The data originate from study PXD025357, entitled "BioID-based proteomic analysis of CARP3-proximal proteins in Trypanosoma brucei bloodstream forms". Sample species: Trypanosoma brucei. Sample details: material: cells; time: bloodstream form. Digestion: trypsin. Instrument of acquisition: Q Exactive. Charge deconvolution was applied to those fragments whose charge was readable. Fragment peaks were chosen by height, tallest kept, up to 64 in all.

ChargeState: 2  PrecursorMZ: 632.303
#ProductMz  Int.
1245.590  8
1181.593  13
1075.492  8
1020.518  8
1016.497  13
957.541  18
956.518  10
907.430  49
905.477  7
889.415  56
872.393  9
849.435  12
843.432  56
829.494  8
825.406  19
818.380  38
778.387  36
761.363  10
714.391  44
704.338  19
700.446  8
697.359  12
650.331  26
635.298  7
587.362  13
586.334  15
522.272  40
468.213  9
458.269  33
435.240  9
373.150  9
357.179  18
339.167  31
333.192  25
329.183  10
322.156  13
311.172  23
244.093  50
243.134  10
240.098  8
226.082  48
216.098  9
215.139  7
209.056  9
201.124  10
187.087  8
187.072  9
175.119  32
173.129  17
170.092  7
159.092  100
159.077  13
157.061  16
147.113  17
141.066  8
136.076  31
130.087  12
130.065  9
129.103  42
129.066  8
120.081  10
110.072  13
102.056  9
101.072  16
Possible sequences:
* [Formyl]-QSLEQQSLM[Oxidation]R	0.75
* QS[Formyl]LEQQSLM[Oxidation]R	0.15
Same sequence; the site is what is uncertain.
Species: Trypanosoma brucei
Annotation, taking the likeliest candidate: 101.072 (immonium Q) | 102.056 (immonium E) | 129.066 (a1) | 157.061 (b1) | 175.119 (y1) | 216.098 (a2) | 226.082 (b2-H2O) | 244.093 (b2) | 322.156 (y2) | 329.183 (a3) | 339.167 (b3-H2O) | 357.179 (b3) | 435.240 (y3) | 468.213 (b4-H2O) | 522.272 (y4) | 586.334 (y5-CH4SO) | 650.331 (y5) | 714.391 (y6-CH4SO) | 761.363 (y6-NH3) | 778.387 (y6) | 843.432 (y7-CH4SO) | 889.415 (y7-H2O) | 907.430 (y7) | 956.518 (y8-CH4SO) | 1020.518 (y8)